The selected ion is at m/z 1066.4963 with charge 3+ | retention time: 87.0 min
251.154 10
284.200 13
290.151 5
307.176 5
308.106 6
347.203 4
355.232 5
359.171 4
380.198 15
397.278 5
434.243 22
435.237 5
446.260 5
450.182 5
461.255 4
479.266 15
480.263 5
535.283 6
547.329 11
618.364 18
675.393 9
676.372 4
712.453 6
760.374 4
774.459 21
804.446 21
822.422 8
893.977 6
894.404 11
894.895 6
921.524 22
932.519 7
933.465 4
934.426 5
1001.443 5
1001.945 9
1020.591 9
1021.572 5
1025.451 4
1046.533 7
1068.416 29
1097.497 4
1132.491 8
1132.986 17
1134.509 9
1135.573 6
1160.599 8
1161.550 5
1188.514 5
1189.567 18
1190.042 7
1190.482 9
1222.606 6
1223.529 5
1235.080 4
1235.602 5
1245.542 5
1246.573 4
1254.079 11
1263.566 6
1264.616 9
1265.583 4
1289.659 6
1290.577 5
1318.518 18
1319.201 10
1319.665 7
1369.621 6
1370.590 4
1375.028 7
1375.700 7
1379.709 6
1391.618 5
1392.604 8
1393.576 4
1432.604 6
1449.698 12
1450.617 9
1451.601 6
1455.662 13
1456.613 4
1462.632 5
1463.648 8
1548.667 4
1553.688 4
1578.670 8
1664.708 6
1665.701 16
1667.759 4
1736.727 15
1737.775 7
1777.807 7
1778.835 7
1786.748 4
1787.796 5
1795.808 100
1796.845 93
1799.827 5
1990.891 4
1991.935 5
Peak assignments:
- b3, 290.151
- y4, 446.260
- b4, 450.182
- b8, 934.426
- y16++, 1001.443
- y16++ isotope, 1001.945
- y8, 1025.451
- y18++, 1132.491
- y18++ isotope, 1132.986
- y9, 1188.514
- b12-H2O, 1393.576
Possible sequences:
* AAFC(+57.02)LEELMMTNPHNHLYC(+57.02)QQYAEVK [60%]

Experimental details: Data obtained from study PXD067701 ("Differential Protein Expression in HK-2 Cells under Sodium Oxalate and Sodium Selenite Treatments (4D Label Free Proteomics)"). Sample: Homo sapiens. Sample details: strain: HK-2; material: cells. The digest was prepared with trypsin. Mass spectrometer: Q Exactive. Fragmentation method: HCD.